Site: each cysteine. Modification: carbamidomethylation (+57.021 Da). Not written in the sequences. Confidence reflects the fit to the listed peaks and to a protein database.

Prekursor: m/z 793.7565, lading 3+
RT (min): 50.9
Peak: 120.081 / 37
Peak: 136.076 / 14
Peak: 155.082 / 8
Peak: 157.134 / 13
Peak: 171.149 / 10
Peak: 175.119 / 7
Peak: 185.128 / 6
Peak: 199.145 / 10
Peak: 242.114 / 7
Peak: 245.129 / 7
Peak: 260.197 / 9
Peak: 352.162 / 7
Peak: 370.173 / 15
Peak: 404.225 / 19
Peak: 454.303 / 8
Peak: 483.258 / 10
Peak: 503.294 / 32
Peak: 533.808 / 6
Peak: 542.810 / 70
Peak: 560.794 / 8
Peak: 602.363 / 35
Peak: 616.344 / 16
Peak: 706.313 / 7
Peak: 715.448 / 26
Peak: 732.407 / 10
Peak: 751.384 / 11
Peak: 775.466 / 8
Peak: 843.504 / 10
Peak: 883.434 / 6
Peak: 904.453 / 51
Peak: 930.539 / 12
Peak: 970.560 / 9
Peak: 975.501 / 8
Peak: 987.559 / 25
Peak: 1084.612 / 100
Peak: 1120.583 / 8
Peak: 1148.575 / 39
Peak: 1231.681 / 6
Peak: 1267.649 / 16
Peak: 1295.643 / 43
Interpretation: VVVYRN(deam)GDPFFPGSQLVVTQR
P(correct): 99%
PTMs: deamidation on N6
Formula: C109H167N29O31
Bond coverage: 13 of 20
Source protein: Doublecortin domain-containing protein 2B (DCDC2B, A2VCK2)
Residues: 11-31
Observed mass: 2378.248 Da
Residues whose order the peaks leave open: V3-N6, G7-D8, P9-F10, T19-Q20
Labelled peaks:
Peak: 120.081 / 37 = immonium F
Peak: 136.076 / 14 = immonium Y
Peak: 155.082 / 8 = PG internal
Peak: 157.134 / 13 = ?
Peak: 171.149 / 10 = a2
Peak: 175.119 / 7 = y1
Peak: 185.128 / 6 = ?
Peak: 199.145 / 10 = b2
Peak: 242.114 / 7 = PGS internal
Peak: 245.129 / 7 = PF internal
Peak: 260.197 / 9 = ?
Peak: 352.162 / 7 = ?
Peak: 370.173 / 15 = PGSQ internal
Peak: 404.225 / 19 = y3
Peak: 454.303 / 8 = ?
Peak: 483.258 / 10 = PGSQL internal
Peak: 503.294 / 32 = y4
Peak: 533.808 / 6 = y10-18^2
Peak: 542.810 / 70 = y10^2
Peak: 560.794 / 8 = ?
Peak: 602.363 / 35 = y5
Peak: 616.344 / 16 = y11^2
Peak: 706.313 / 7 = ?
Peak: 715.448 / 26 = y6
Peak: 732.407 / 10 = b6
Peak: 751.384 / 11 = ?
Peak: 775.466 / 8 = ?
Peak: 843.504 / 10 = y7
Peak: 883.434 / 6 = ?
Peak: 904.453 / 51 = b8
Peak: 930.539 / 12 = y8
Peak: 970.560 / 9 = ?
Peak: 975.501 / 8 = ?
Peak: 987.559 / 25 = y9
Peak: 1084.612 / 100 = y10
Peak: 1120.583 / 8 = a10
Peak: 1148.575 / 39 = b10
Peak: 1231.681 / 6 = y11
Peak: 1267.649 / 16 = a11
Peak: 1295.643 / 43 = b11

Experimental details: The sample was sourced from Homo sapiens. The digestion used trypsin. Fragmentation technique: HCD.